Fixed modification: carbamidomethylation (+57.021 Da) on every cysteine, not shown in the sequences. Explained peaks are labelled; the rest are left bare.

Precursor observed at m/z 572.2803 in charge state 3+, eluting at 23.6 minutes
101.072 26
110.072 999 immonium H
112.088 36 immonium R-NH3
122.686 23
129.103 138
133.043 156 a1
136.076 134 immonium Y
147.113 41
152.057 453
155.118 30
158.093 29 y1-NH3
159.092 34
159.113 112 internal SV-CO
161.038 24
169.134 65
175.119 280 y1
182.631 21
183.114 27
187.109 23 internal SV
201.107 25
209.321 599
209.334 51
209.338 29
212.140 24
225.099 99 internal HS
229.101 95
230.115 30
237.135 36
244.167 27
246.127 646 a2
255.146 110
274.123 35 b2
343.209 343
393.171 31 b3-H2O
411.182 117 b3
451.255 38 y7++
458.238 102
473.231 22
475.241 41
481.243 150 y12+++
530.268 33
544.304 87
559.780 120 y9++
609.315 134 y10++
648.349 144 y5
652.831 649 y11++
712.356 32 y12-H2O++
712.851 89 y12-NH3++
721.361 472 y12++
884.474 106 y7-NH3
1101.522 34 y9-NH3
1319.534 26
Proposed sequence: CLHSVGCPRPVNYR (99%)
Modified residues: only the fixed ones
Elemental formula: C72H115N25O20S2
Share of listed intensity explained: 65%
Cleavages seen: 7 of 13
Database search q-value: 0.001
Precursor neutral mass: 1713.819 Da
Residues the ladder does not order: C1-L2, G6-C7, P8-R9, P10-Y13

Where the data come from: The sample was sourced from Macrostomum lignano. Experimental condition: strain: DV1; material: tail tissue; extract: deglycosylated. Cleaved with trypsin. The instrument in this experiment was Q Exactive; ions were fragmented by HCD.